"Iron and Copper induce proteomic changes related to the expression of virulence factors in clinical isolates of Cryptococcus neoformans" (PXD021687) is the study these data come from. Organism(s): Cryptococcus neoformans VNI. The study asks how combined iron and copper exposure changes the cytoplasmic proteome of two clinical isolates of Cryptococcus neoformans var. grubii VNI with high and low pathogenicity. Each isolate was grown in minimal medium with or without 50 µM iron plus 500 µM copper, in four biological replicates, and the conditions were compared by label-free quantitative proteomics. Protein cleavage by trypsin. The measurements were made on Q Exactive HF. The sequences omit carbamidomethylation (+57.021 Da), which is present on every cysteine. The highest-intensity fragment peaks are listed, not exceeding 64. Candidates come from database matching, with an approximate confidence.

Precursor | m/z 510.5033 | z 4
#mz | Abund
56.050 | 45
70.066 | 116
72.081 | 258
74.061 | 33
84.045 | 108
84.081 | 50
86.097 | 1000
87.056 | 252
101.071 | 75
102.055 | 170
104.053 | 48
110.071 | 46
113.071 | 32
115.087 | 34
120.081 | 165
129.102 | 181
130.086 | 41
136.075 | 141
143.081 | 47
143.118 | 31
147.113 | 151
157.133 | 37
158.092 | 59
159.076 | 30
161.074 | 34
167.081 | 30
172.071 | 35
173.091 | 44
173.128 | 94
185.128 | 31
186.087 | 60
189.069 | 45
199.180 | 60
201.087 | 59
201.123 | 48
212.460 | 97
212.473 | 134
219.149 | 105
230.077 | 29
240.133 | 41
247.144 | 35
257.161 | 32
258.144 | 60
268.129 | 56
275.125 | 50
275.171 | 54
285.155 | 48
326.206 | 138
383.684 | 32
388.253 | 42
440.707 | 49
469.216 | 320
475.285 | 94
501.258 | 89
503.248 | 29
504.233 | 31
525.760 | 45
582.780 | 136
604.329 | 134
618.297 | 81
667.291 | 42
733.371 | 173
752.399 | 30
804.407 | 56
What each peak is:
mz,ion
147.113,y1+ +K
74.061,y1++
275.171,y2+ +Q
388.253,y3+ +L
475.285,y4+ +S
604.329,y5+ +E
733.371,y6+ +E
804.407,y7+ +A
275.125,b2+ +HH
504.233,b4+ +QT
667.291,b5+ +Y
383.684,b6++ +V
440.707,b7++ +N
469.216,b8++ +G
525.760,b9++ +L
582.780,b10++ +N
618.297,b11++ +A
129.102,y1-H2O+
130.086,y1-NH3+
257.161,y2-H2O+
258.144,y2-NH3+
115.087,internal AA-CO
143.081,internal AA
158.092,internal NA-CO
172.071,internal NG
173.091,internal AE-CO
173.128,internal SL-CO
186.087,internal NA
201.087,internal AE
201.123,internal SL
285.155,internal NGL
72.081,imm(V)
84.045,imm(E-H2O)
84.081,imm(K-NH3)
86.097,imm(L/I)
87.056,imm(N)
101.071,imm(Q)
102.055,imm(E)
110.071,imm(H)
136.075,imm(Y)
Best hit: HHQTYVNGLNAAEESLQK, probability 99%
Modified residues: none
Molecular formula: C87H135N27O30
Precursor error: -1.3 ppm
Matched intensity: 75%
Backbone bonds with an ion: 15 of 17
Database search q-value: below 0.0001
Precursor neutral mass: 2037.984 Da
Stretches of unproven order: Q3-T4